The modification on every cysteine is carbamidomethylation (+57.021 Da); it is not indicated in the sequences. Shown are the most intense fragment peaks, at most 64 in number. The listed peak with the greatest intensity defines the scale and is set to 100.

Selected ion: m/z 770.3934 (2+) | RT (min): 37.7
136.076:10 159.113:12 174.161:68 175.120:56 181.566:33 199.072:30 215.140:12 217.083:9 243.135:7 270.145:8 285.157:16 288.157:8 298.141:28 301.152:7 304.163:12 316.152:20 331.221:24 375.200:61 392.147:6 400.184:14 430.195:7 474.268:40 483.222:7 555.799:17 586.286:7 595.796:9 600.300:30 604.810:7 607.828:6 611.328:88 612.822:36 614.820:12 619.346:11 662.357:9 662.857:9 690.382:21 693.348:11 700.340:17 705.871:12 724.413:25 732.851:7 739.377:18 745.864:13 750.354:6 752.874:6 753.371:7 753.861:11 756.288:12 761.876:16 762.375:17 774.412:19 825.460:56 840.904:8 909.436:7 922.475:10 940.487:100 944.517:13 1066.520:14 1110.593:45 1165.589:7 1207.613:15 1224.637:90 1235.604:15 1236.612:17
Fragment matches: y8 940.487, y10 1224.637, y5 611.328, y3 375.200, y7 825.460, y1 175.120, y9 1110.593, y4 474.268, y10++ 612.822, b2-H2O 199.072, b5 600.300, b3-H2O 298.141, y6 724.413, b3 316.152, y9++ 555.799, parent-NH3++ 13C 762.375, parent-NH3++ 761.876, internal NK(+42.01) 285.157, y10-NH3 1207.613, b9 1066.520, internal NK(+42.01)D 400.184, internal TI 215.140, y12++ 705.871, y2 304.163, y8-H2O 922.475, b2 217.083, y11++ 13C 662.857, y11++ 662.357, a3 288.157, b10 1165.589, internal SVN 301.152, b4 430.195
Plausible peptides:
1. (+42.01)-SSVNK(+42.01)DTIHVAER (0.99)
Elemental formula: C64H106N20O24 | Calculated mass: 1538.7689 Da | Explained intensity: 68% | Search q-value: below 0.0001 | Source protein: Inorganic phosphate transporter PHO84 (PHO84, P25297) | Species: Saccharomyces cerevisiae | Neutral mass: 1538.772 Da

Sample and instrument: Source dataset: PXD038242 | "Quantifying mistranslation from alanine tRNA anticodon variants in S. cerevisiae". The sample derives from Saccharomyces cerevisiae. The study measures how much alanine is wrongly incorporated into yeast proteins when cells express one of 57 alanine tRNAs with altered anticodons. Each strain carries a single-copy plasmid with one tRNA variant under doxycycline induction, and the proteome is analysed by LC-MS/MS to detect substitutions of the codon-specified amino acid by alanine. Sample conditions: material: cells; medium: medium lacking leucine and uracil. Digestion of the proteins employed trypsin. Spectra were recorded on Orbitrap Eclipse using HCD fragmentation.